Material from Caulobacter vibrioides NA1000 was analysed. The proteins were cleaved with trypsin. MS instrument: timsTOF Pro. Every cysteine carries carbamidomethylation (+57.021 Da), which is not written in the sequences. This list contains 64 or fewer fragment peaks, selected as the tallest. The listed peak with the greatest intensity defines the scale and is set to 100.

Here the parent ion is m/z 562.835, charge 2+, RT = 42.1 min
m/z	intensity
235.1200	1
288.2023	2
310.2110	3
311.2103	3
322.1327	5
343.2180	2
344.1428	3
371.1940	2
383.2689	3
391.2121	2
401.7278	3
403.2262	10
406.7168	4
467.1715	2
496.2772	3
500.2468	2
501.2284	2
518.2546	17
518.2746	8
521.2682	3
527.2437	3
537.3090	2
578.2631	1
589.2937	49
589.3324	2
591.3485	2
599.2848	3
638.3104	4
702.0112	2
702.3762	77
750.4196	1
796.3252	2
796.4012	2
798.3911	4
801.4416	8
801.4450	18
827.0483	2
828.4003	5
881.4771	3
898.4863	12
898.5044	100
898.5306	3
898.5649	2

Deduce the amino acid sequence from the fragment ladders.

Precursor m/z = 562.835, charge = 2+, neutral mass = 1123.655 Da.

Beginning at water plus a proton (19.018), read the y ions from the C-terminus:
y 403.2262: +384.2084 = an unresolved gap
y 518.2546: +115.0284 = D
y 589.2937: +71.0391 = A
y 702.3762: +113.0825 = L/I
y 801.4450: +99.0688 = V
y 898.5044: +97.0594 = P
Remainder from the last y ion to MH+: 226.16 = a gap consistent with L/I + L/I

Partial sequence: [226.16]PVLAD[384.2084]. L stands for leucine or isoleucine, which have the same mass.

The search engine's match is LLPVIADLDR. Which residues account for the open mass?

- LL: calculated 226.168, observed 226.16
- LDR: calculated 384.212, observed 384.2084
The peptide's calculated mass is 1123.660 Da.

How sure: secure
Labelled peaks:
898.5044  y8
702.3762  y6
589.2937  y5
801.4450  y7
518.2546  y4
403.2262  y3
881.4771  y8-NH3
496.2772  internal-PVIAD
344.1428  internal-DLD
310.2110  internal-LPV
500.2468  y4-H2O
501.2284  y4-NH3